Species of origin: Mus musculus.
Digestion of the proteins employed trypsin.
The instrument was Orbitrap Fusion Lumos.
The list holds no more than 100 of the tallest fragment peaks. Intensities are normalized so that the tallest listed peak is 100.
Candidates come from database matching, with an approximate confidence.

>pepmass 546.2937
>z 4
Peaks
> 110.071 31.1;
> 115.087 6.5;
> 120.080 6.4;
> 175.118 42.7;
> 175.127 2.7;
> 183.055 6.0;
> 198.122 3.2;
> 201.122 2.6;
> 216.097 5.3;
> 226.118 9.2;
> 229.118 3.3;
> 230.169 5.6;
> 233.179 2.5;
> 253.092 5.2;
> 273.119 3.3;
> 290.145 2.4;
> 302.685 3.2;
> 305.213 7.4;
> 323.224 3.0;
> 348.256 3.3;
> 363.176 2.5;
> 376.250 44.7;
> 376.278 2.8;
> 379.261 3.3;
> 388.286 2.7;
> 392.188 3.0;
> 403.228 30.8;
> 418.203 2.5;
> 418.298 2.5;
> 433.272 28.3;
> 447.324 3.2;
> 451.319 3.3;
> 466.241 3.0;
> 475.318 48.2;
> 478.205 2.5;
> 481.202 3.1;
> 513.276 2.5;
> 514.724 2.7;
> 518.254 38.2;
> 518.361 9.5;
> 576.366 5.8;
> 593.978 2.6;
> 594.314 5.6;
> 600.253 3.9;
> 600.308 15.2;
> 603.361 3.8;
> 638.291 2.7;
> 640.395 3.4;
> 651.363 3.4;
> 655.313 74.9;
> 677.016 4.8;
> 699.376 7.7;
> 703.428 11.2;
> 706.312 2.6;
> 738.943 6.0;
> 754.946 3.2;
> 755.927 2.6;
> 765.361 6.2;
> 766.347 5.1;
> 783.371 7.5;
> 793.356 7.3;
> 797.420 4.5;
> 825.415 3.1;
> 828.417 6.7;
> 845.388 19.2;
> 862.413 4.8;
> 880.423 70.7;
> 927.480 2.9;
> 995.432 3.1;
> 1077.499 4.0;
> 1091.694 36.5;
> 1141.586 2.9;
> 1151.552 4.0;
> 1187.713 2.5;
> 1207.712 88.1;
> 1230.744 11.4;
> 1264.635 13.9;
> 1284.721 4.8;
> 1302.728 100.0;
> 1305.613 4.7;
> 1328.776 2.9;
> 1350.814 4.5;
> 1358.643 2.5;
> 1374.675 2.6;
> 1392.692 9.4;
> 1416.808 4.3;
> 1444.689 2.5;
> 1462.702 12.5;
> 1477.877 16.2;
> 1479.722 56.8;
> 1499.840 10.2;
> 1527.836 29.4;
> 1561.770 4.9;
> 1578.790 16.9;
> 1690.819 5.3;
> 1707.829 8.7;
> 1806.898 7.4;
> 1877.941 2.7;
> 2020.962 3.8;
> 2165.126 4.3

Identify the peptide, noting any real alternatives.
* [TMTpro]-AVEVSQLRDPQHDLDR - 99%

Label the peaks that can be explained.
m/z 110.071: imm. H
m/z 175.118: y1
m/z 198.122: internal PQ-CO
m/z 201.122: internal VE-CO
m/z 216.097: internal SQ
m/z 226.118: internal PQ
m/z 229.118: internal VE
m/z 253.092: internal HD
m/z 273.119: y2-NH3
m/z 290.145: y2
m/z 305.213: cleaved tag
m/z 348.256: a1
m/z 363.176: internal PQH
m/z 376.250: b1
m/z 392.188: y6^2+
m/z 403.228: y3
m/z 447.324: a2
m/z 475.318: b2
m/z 478.205: internal DPQH
m/z 481.202: internal HDLD
m/z 513.276: internal QLRD
m/z 518.254: y4
m/z 576.366: a3
m/z 593.978: b13^3+
m/z 594.314: b13^3+ isotope
m/z 638.291: y5-NH3
m/z 655.313: y5
m/z 703.428: b4
m/z 706.312: internal PQHDLD
m/z 765.361: y6-H2O
m/z 766.347: y6-NH3
m/z 783.371: y6
m/z 862.413: y7-H2O
m/z 880.423: y7
m/z 1151.552: y9
m/z 1187.713: b8
m/z 1264.635: y10
m/z 1284.721: b9-H2O
m/z 1302.728: b9
m/z 1374.675: y11-H2O
m/z 1392.692: y11
m/z 1462.702: y12-NH3
m/z 1479.722: y12
m/z 1499.840: a11
m/z 1527.836: b11
m/z 1561.770: y13-NH3
m/z 1578.790: y13
m/z 1690.819: y14-NH3
m/z 1707.829: y14
m/z 1806.898: y15

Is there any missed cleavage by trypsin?
n = 1; after R8.

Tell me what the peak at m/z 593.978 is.
That's b13^3+ at m/z 593.978, in other words the first 13 residues (AVEVSQLRDPQHD), charge 3+.

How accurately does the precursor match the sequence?
Compared with the calculated m/z (546.2938), the error amounts to -0.3 ppm.